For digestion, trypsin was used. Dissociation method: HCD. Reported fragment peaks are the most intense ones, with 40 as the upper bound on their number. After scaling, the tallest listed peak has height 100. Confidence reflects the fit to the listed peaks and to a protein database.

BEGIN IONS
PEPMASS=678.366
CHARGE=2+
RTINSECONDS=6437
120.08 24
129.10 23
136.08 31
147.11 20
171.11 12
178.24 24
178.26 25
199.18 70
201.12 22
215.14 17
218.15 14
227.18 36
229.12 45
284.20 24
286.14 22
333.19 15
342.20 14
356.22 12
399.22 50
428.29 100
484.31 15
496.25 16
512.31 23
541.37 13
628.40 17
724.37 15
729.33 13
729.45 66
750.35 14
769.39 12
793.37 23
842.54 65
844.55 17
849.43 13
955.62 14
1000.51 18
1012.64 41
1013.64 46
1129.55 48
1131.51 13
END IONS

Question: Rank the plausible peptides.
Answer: LLEYLDLYWK
Confidence: firm, 99%

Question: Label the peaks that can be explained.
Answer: 129.10 = y1-H2O, 136.08 = Y immonium, 147.11 = y1, 199.18 = a2, 227.18 = b2, 333.19 = y2, 356.22 = b3, 496.25 = y3, 724.37 = y5, 1000.51 = y7, 1129.55 = y8
Apparently also in the isolation window: LDIGLLTSLPLAK [z=2] - 218.15 = y2, 229.12 = b2, 342.20 = b3, 399.22 = b4, 428.29 = y4, 512.31 = b5, 541.37 = y5, 628.40 = y6, 729.45 = y7, 842.54 = y8, 955.62 = y9, 1012.64 = y10